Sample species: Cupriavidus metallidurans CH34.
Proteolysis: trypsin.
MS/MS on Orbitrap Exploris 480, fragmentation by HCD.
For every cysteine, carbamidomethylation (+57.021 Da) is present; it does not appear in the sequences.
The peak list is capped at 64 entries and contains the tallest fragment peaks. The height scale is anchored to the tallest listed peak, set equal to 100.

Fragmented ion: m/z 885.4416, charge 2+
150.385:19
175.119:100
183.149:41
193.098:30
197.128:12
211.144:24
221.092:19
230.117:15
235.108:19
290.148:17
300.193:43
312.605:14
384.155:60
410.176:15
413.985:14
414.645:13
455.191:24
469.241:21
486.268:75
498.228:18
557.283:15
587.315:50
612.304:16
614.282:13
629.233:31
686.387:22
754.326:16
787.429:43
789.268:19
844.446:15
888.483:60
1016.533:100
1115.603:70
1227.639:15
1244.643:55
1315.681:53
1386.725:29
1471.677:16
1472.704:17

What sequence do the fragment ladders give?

The precursor's neutral mass is 1768.869 Da, given m/z 885.4416 and charge 2+.

y series, C-terminal residue first, counted from water plus a proton (19.018):
y1 175.119: +156.101 = R
y2 290.148: +115.029 = D
y4 486.268: +196.120 = a gap (could be P + V, in either order)
y5 587.315: +101.047 = T
y6 686.387: +99.072 = V
y7 787.429: +101.042 = T
y8 888.483: +101.054 = T
y9 1016.533: +128.050 = Q
y10 1115.603: +99.070 = V
y11 1244.643: +129.040 = E
y12 1315.681: +71.038 = A
y13 1386.725: +71.044 = A
From the final y ion to the full peptide (MH+): 383.15 = a gap of unknown composition

b series, N-terminal residue first, counted from a proton (1.007):
b2 221.092: +220.085 = a gap (could be G + Y, in either order)
b3 384.155: +163.063 = Y
b4 455.191: +71.036 = A

From these steps alone: [gap 220.085]YAAEVQTTVT[gap 196.120]DR.

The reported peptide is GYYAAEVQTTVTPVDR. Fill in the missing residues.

GY weighs 220.085, for the gap of 220.085.
PV weighs 196.121, for the gap of 196.120.
Total: 1768.863 Da calculated, 1768.869 Da from the precursor.

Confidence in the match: very high
What each peak is: 175.119 [y1]; 290.148 [y2]; 486.268 [y4]; 587.315 [y5]; 686.387 [y6]; 787.429 [y7]; 888.483 [y8]; 1016.533 [y9]; 1115.603 [y10]; 1244.643 [y11]; 1315.681 [y12]; 1386.725 [y13]; 221.092 [b2]; 384.155 [b3]; 455.191 [b4]; 469.241 [y4-17]; 1227.639 [y11-17]; 193.098 [a2]; 197.128 [int(PV)]; 235.108 [int(YA)]